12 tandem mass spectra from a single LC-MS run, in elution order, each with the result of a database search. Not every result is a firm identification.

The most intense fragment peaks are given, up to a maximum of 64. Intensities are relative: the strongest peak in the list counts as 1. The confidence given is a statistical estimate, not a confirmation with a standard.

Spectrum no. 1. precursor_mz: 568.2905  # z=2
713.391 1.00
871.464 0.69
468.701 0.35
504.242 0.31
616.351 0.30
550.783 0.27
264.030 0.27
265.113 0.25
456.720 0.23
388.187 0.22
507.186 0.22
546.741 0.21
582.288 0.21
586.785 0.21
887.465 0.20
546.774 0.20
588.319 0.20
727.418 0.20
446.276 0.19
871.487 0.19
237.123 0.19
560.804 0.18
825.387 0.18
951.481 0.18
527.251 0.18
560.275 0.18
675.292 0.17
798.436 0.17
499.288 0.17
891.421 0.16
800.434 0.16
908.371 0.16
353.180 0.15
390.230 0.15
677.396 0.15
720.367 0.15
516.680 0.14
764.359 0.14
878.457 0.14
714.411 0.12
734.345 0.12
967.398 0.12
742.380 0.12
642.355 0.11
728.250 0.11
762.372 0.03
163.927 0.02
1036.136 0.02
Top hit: TYASPEAIQR - 0.90
Modifications: none | Explained intensity: 26% | Residues the ladder does not order: T1-Y2, E6-R10
Annotated peaks: 237.123 [a2], 265.113 [b2], 616.351 [y5], 713.391 [y6], 800.434 [y7], 871.464 [y8]

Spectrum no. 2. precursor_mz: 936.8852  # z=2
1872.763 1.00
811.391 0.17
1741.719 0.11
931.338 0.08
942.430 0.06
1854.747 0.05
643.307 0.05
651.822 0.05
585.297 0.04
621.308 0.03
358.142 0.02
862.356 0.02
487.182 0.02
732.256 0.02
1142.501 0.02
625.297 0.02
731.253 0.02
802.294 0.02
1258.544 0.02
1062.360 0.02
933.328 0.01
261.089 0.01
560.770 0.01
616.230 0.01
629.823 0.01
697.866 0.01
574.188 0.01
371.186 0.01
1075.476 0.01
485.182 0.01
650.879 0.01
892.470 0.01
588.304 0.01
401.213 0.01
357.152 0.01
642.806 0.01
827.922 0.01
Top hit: MPEEEDAEMPEPSPER - 0.99
Modifications: none | Explained intensity: 80% | Residues the ladder does not order: P2-E3, P10-E11, P12-S13, P14-R16
Annotated peaks: 358.142 [b3], 401.213 [y3], 487.182 [b4], 585.297 [y5], 616.230 [b5], 731.253 [b6], 802.294 [b7], 811.391 [y7], 862.356 [y15-H2O^2], 931.338 [b8], 942.430 [y8], 1062.360 [b9], 1142.501 [y10], 1741.719 [y15], 1872.763 [prec]

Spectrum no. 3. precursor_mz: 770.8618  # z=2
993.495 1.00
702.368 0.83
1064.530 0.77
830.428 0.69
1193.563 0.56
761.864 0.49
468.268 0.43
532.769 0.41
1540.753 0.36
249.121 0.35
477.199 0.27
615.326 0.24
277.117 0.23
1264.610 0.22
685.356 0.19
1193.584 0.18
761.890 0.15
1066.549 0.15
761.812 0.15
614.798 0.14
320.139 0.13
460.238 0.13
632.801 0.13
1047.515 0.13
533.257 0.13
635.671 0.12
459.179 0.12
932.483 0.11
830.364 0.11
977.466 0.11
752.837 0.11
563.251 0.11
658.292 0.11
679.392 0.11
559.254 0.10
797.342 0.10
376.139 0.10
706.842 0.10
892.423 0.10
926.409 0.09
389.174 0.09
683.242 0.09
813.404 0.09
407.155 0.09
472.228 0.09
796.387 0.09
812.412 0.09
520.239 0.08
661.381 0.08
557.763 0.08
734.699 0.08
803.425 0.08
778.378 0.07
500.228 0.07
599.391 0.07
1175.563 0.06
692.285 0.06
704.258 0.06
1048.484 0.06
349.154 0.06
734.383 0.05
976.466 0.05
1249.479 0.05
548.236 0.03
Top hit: EFAEAYQSFHVGR - 0.99
Modifications: none | Explained intensity: 58% | Residues the ladder does not order: E1-F2, S8-F9, H10-R13
Annotated peaks: 249.121 [a2], 277.117 [b2], 468.268 [y4], 477.199 [b4], 500.228 [int QSFH], 520.239 [a5], 532.769 [y9^2], 548.236 [b5], 632.801 [y11^2], 702.368 [y6], 761.864 [prec-H2O^2], 812.412 [y7-H2O], 813.404 [y7-NH3], 830.428 [y7], 976.466 [y8-NH3], 993.495 [y8], 1064.530 [y9], 1175.563 [y10-H2O], 1193.563 [y10], 1264.610 [y11]

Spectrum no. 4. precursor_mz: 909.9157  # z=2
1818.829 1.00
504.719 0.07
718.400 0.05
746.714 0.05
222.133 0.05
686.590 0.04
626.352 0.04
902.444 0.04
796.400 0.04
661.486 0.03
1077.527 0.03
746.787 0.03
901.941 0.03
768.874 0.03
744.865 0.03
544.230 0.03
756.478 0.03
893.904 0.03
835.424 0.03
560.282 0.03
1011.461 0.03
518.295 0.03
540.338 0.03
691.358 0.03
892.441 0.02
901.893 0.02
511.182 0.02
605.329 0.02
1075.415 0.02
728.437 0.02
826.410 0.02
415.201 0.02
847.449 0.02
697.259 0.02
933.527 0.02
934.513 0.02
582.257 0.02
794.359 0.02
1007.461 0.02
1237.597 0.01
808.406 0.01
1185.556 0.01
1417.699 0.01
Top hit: DNSQHNEFEISETLR - 0.90
Modifications: none | Explained intensity: 53% | Residues the ladder does not order: D1-H5, N6-F8, E12-R15
Annotated peaks: 518.295 [y4], 605.329 [y5], 718.400 [y6], 847.449 [y7], 1237.597 [y10], 1818.829 [prec]

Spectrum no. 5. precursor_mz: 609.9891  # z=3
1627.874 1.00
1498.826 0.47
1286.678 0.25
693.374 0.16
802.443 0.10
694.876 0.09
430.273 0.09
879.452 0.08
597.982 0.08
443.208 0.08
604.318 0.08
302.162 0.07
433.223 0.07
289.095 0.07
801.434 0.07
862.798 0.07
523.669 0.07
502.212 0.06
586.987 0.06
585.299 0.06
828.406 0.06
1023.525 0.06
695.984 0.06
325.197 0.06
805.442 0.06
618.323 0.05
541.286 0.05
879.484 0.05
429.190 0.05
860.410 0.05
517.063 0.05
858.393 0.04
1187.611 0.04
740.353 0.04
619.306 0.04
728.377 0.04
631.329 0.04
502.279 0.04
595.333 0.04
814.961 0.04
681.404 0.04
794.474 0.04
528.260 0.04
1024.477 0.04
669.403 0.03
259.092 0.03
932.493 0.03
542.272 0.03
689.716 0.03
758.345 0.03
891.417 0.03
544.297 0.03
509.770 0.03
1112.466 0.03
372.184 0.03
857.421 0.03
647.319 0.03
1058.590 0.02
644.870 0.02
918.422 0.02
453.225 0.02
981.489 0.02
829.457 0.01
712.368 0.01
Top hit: AEELVVEEKLEEPSVK - 0.99
Modifications: none | Explained intensity: 52% | Residues the ladder does not order: A1-E2, E8-K9, L10-E12, P13-K16
Annotated peaks: 259.092 [int EE], 430.273 [y4], 443.208 [b4], 542.272 [b5], 585.299 [y10-H2O^2], 604.318 [prec-NH3^3], 693.374 [y12^2], 801.434 [y7], 805.442 [y14-H2O^2], 1058.590 [y9], 1187.611 [y10], 1286.678 [y11], 1498.826 [y13], 1627.874 [y14]

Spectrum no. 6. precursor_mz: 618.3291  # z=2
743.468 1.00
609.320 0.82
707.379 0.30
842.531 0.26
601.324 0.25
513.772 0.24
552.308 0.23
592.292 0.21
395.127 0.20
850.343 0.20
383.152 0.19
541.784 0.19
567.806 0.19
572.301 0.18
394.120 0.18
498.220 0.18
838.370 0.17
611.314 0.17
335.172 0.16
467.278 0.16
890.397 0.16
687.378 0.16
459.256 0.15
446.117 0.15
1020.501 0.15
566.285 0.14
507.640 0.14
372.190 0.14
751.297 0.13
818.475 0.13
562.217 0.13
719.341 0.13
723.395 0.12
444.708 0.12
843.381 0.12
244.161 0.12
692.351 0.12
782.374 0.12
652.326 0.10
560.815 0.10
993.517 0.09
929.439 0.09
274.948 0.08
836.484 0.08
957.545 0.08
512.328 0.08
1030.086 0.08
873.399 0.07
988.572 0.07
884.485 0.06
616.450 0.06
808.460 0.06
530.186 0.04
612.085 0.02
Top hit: YDDVSVTVIPK - 0.90
Modifications: none | Explained intensity: 28% | Residues the ladder does not order: Y1-D2, S5-I9, P10-K11
Annotated peaks: 244.161 [y2], 394.120 [b3], 562.217 [b5-H2O], 609.320 [prec-H2O^2], 743.468 [y7], 842.531 [y8], 957.545 [y9]

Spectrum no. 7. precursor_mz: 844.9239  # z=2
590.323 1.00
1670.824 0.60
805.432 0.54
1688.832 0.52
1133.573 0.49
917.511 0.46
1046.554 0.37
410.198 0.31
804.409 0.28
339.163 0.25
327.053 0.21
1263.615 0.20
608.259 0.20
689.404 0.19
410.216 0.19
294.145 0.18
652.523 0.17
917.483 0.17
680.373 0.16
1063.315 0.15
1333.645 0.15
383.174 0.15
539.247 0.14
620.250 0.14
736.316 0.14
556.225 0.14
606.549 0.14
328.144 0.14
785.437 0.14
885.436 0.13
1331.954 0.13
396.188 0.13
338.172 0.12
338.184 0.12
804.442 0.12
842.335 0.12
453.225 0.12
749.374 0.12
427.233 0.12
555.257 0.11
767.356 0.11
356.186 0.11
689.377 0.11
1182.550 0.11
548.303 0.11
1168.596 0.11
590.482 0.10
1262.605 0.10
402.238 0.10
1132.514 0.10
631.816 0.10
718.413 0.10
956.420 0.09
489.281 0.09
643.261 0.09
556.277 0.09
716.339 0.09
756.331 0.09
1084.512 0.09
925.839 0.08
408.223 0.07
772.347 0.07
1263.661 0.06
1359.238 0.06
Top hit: QNIAESEIDVTSNIR - 0.99
Modifications: none | Explained intensity: 42% | Residues the ladder does not order: Q1-I3, N13-R15
Annotated peaks: 338.184 [b3-H2O], 339.163 [b3-NH3], 356.186 [b3], 402.238 [y3], 410.198 [b4-NH3], 427.233 [b4], 489.281 [y4], 539.247 [b5-NH3], 556.277 [b5], 590.323 [y5], 631.816 [y11^2], 689.404 [y6], 772.347 [b7], 804.409 [y7], 885.436 [b8], 917.511 [y8], 1046.554 [y9], 1133.573 [y10], 1182.550 [b11-H2O], 1262.605 [y11], 1333.645 [y12]

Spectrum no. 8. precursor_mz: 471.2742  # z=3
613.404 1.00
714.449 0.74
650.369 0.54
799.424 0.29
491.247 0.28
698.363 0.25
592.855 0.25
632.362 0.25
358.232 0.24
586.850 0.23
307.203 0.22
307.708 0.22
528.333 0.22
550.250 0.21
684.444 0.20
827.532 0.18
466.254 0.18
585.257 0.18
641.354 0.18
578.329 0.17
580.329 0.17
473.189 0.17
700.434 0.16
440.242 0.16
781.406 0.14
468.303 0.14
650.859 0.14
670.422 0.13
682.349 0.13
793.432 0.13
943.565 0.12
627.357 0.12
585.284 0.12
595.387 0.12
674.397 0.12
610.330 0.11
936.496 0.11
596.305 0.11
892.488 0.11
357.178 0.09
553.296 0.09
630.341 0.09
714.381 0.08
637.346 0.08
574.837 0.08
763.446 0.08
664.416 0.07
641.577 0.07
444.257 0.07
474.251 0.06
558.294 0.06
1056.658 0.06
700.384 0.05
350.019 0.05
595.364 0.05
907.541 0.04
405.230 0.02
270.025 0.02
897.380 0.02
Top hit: LDQDILTPLAGKK - 0.90
Modifications: none | Explained intensity: 35% | Residues the ladder does not order: L1-Q3, D4-I5, P8-K13
Annotated peaks: 307.203 [y6^2], 357.178 [b3], 528.333 [y10^2], 585.284 [b5], 613.404 [y6], 641.354 [y12-NH3^2], 698.363 [b6], 714.449 [y7], 781.406 [b7-H2O], 799.424 [b7], 827.532 [y8]

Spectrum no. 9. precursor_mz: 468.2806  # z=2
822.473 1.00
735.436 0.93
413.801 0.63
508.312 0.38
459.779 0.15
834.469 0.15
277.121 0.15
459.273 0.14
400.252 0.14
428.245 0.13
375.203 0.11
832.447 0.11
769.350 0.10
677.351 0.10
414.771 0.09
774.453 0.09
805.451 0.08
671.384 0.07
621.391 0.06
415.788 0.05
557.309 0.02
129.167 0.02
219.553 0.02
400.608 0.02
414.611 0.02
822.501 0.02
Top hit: LSNIFLTK - 0.50; alternatively LSNIFITK - 0.50
Annotated peaks for the first candidate: 375.203 [int NIF], 400.252 [a4], 428.245 [b4], 459.273 [prec-H2O^2], 459.779 [prec-H2O^2 isotope], 508.312 [y4], 557.309 [b5-H2O], 621.391 [y5], 671.384 [b6-NH3], 735.436 [y6], 805.451 [y7-NH3], 822.473 [y7]

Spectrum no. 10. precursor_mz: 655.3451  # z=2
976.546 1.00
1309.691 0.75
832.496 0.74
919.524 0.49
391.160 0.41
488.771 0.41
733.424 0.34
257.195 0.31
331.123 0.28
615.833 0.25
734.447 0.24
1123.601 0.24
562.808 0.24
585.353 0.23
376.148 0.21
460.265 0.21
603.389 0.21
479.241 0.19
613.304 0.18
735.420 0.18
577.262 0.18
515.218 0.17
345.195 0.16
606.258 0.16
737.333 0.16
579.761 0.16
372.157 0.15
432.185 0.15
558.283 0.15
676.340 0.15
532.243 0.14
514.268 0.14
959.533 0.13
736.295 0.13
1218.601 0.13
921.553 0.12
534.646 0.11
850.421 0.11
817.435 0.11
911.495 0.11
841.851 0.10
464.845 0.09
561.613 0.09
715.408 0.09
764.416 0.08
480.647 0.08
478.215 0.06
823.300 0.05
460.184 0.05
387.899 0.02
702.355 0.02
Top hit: ADFGSVMDVLKK - 0.90
Modifications: none | Explained intensity: 42% | Residues the ladder does not order: A1-F3, M7-K12
Annotated peaks: 257.195 [y2-H2O], 391.160 [b4], 460.184 [b5-H2O], 460.265 [y8^2], 488.771 [y9^2], 577.262 [b6], 585.353 [y5-NH3], 715.408 [y6-H2O], 733.424 [y6], 832.496 [y7], 919.524 [y8], 976.546 [y9]

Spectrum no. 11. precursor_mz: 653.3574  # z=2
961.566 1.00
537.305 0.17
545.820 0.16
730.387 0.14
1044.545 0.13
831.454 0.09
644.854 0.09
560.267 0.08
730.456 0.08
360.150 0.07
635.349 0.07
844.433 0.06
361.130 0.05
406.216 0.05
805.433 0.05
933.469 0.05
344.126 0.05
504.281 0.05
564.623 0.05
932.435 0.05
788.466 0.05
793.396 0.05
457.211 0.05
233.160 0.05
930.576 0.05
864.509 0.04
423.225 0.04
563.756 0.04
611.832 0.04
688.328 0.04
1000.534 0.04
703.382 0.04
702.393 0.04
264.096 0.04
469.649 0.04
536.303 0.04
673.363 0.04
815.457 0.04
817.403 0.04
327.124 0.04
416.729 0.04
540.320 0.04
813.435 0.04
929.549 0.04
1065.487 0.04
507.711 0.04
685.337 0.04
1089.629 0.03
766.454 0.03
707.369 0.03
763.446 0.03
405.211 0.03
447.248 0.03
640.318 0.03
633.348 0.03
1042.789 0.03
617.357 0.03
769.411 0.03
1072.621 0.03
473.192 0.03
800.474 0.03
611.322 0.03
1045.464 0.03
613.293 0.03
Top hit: SEQPTLLNYLK - 0.90
Modifications: none | Explained intensity: 37% | Residues the ladder does not order: S1-E2, T5-L7, N8-K11
Annotated peaks: 327.124 [b3-H2O], 504.281 [int LLNY], 536.303 [y9-H2O^2], 537.305 [y4], 633.348 [y5-NH3], 644.854 [prec-NH3^2], 769.411 [b7], 864.509 [y7], 961.566 [y8], 1072.621 [y9-NH3], 1089.629 [y9]

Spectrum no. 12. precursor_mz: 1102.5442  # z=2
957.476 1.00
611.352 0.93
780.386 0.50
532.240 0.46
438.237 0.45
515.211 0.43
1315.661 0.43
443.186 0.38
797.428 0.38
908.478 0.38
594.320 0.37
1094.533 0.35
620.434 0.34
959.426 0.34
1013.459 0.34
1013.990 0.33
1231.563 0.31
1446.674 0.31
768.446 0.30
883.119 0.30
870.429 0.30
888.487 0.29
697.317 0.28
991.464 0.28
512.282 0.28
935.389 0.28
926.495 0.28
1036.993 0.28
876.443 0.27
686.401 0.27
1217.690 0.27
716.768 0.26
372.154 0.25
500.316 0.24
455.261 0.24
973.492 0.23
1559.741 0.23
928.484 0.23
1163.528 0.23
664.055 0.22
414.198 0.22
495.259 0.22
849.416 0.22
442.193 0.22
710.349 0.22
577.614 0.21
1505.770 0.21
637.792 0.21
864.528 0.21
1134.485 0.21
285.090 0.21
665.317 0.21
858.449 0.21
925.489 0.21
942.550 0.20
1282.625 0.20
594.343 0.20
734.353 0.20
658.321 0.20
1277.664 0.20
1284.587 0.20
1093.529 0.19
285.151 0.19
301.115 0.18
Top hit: VGQGLGVWQFDQMLLNEGAAA - 0.99
Modifications: none | Explained intensity: 34% | Residues the ladder does not order: V1-Q3, G4-L5, F10-Q12, N16-A21
Annotated peaks: 285.151 [b3], 301.115 [int NEG], 372.154 [int NEGA], 414.198 [int LNEG], 438.237 [b5-NH3], 455.261 [b5], 495.259 [b6-NH3], 512.282 [b6], 515.211 [y6-NH3], 532.240 [y6], 594.320 [b7-NH3], 611.352 [b7], 797.428 [b8], 908.478 [b9-NH3], 925.489 [b9], 1093.529 [prec-H2O^2], 1315.661 [b12], 1446.674 [b13], 1559.741 [b14]

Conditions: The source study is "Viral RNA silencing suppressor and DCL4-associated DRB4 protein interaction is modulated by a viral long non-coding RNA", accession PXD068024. Sample origin: Nicotiana benthamiana. Recorded for this sample: material: leaf; treatment: TurboID-EYFP-p14 (bait); extract: streptavidin enrichment of biotinylated proteins; dose: 200 µM biotin; time: 40 h post-infiltration plus 6 h biotin; method: timsTOF Pro 2, DDA. Protease for the digest: trypsin.